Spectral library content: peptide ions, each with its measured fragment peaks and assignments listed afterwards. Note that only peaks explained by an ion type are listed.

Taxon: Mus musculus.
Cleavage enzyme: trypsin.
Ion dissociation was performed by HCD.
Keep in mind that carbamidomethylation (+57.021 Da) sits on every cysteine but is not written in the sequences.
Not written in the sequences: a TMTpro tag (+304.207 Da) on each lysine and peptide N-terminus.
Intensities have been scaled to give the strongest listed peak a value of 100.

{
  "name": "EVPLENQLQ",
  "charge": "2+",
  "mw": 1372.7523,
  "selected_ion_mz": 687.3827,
  "msms": [[147.0762, 43, "y(1)"], [183.1490, 4, "internal PL-28"], [211.1439, 5, "internal PL"], [226.0821, 22, "internal EN-18"], [243.1087, 17, "internal NQ"], [243.1335, 4, "y(2)-17"], [244.0928, 7, "internal EN"], [260.1604, 24, "y(2)"], [340.1863, 11, "internal PLE"], [434.2569, 32, "b(1)"], [454.2294, 6, "internal PLEN"], [505.3304, 7, "a(2)"], [533.3252, 100, "b(2)"], [582.2878, 5, "internal PLENQ"], [630.3773, 4, "b(3)"], [715.4673, 5, "a(4)"], [743.4619, 38, "b(4)"], [872.5045, 30, "b(5)"], [986.5477, 9, "b(6)"], [1114.6057, 7, "b(7)"]]
}
Confidence in the match: firm, 99%